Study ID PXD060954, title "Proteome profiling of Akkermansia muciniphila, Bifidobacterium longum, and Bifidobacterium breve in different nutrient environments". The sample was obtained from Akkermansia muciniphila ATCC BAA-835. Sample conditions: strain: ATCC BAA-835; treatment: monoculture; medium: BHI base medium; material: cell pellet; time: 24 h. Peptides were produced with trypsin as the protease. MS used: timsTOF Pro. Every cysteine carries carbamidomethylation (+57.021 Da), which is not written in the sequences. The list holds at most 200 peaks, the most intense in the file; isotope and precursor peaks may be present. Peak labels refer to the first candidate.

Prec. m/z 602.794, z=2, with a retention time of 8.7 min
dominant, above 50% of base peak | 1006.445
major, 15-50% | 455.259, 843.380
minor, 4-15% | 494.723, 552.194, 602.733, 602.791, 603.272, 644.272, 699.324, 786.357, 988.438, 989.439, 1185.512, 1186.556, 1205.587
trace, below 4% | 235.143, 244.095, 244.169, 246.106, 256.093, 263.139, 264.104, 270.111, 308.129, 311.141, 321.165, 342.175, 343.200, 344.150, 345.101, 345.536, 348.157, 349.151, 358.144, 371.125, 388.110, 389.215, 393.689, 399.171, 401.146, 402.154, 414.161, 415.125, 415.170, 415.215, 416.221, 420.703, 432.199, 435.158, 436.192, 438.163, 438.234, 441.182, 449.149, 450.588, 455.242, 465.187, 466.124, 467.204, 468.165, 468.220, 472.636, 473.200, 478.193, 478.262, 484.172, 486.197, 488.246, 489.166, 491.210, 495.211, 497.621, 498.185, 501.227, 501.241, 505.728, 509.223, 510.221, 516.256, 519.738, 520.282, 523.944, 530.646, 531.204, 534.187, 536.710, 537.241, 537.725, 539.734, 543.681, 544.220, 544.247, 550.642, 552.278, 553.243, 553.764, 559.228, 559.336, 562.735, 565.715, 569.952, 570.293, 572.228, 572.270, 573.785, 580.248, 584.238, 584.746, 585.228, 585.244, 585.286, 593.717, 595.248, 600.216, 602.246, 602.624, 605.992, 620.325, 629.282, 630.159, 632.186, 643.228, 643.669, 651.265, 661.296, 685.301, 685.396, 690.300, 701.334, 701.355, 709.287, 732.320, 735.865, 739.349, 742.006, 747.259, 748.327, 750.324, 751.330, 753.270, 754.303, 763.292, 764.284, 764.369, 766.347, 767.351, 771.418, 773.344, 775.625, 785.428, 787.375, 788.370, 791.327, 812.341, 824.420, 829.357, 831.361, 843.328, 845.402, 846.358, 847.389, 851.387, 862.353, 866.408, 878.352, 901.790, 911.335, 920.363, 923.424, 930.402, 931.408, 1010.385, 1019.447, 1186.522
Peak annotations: internal-VY-CO 235.143, y2 244.169, internal-VY 263.139, y7^2+ 393.689, y4-NH3 438.234, y4 455.259, b5-H2O 488.246, y9-H2O^2+ 494.723, y9-NH3^2+ 495.211, y10-H2O^2+ 544.247, y5-H2O 552.278, y5 570.293, prec^2+ 602.791, y6 699.324, b7-H2O 732.320, b7 750.324, b7 13C 751.330, y7 786.357, b8-H2O 829.357, y8 843.380, b8 847.389, y9-H2O 988.438, y9-H2O 13C 989.439, y9 1006.445
Candidate: VVYGSEDPNPK - secure, 99%
PTMs: none
Calculated mass: 1203.5772 Da
Backbone bonds with an ion: 8 of 10
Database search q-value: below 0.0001
Neutral mass: 1203.573 Da
Stretches of unproven order: P10-K11